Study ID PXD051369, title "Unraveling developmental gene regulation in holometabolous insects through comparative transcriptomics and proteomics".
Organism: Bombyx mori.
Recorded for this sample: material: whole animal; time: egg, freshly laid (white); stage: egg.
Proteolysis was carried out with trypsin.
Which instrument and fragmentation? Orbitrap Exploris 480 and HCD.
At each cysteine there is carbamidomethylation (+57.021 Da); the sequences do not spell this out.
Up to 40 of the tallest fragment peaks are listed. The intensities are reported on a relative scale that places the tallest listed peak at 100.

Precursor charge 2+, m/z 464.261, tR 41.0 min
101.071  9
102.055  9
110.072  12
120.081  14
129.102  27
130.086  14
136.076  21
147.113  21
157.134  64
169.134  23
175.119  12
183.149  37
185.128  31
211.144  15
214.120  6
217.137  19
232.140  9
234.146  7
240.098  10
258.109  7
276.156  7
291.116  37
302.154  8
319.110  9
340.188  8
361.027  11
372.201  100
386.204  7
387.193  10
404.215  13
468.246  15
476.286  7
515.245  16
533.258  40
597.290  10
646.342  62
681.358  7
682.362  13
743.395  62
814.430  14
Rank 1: IAPLEQEK
Estimated confidence: very strong
Molecular formula: C41H70N10O14
Bonds covered: 7 of 7
Order taken from the database: none
Fragment annotation:
ion	m/z
y6^2+	372.201
a2	157.134
y6	743.395
y5	646.342
y4	533.258
int PL-CO	183.149
b2	185.128
y1-H2O	129.102
y1	147.113
y4-H2O	515.245
int PL	211.144
int PLEQ	468.246
y7	814.430
y1-NH3	130.086
y3	404.215
int PLEQE	597.290
int EQ-H2O	240.098
y3-NH3	387.193
imm. Q	101.071
imm. E	102.055
int PLE	340.188
y2	276.156
int EQ	258.109
y3-H2O	386.204